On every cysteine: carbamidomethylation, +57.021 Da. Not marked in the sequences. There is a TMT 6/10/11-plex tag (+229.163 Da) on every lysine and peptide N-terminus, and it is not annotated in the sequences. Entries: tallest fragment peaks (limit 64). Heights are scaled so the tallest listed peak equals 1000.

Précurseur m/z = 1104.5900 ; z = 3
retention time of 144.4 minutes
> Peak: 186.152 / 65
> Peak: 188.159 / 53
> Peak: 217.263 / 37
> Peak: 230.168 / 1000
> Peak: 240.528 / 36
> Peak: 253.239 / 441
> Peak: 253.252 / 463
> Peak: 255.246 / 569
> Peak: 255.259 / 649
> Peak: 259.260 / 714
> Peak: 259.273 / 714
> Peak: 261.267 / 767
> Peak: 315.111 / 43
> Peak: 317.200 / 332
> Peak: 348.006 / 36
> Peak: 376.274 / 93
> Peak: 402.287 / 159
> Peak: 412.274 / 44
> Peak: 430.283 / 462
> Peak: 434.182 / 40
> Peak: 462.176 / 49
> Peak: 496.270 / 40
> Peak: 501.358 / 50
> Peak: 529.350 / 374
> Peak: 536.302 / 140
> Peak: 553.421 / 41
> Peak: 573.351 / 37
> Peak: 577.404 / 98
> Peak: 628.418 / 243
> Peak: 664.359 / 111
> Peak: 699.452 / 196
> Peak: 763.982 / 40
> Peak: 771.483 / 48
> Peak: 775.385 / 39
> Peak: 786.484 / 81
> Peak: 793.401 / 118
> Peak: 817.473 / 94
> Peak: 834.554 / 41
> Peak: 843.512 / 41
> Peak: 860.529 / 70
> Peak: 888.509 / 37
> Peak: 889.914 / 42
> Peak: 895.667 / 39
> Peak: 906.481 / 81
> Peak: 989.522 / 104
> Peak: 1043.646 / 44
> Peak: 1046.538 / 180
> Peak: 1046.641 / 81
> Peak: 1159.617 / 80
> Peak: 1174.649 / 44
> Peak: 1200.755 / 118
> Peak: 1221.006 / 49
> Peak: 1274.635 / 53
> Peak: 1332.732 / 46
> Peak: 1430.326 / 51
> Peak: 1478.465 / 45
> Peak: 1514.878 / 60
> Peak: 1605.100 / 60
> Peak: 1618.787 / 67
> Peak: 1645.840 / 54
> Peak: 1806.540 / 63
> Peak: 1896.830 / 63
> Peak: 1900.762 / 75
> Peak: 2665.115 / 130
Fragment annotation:
- intact tag, 230.168
- int(PGC), 315.111
- b(1), 317.200
- y(1), 376.274
- a(2), 402.287
- b(2)-H2O, 412.274
- b(2), 430.283
- int(PGCF), 462.176
- a(3), 501.358
- b(3), 529.350
- y(2), 536.302
- int(ASGK), 573.351
- b(4), 628.418
- y(3), 664.359
- b(5), 699.452
- y(4)-H2O, 775.385
- b(6), 786.484
- y(4), 793.401
- b(7), 843.512
- y(5), 906.481
- y(6)-CH4SO, 989.522
- y(7)-CH4SO, 1046.538
- b(8), 1200.755
- b(11), 1514.878
Top candidate: SIVVASGKPGCFIAGADIGM[+15.9949]LEQCK
Confidence: firm, 98%
Runners-up: none
Modified residues: oxidation on M20 | Formula: C136[13C]12H246N33[15N]3O42S3 | Calculated mass: 3310.7696 Da | Cleavages seen: 14 of 24 | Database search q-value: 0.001 | From protein: Trifunctional enzyme subunit alpha, mitochondrial (MGAL_10B033388, A0A8B6CMG1) | Protein positions: 86-110 | Neutral mass: 3310.748 Da | Specificity: one end was not made by the enzyme | Order not fixed by the main ion series: P9-C11, F12-M20

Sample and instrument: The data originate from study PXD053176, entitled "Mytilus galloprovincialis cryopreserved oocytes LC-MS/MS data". Organism of origin: Mytilus galloprovincialis. Recorded for this sample: material: oocytes; multiplexed conditions: seawater control, DMSO 1.5 M, ethylene glycol 1.5 M, each cryoprotectant with flash freezing or monitored slow freezing; fraction: 7. The digesting enzyme was trypsin. Mass spectrometer: LTQ Orbitrap Elite.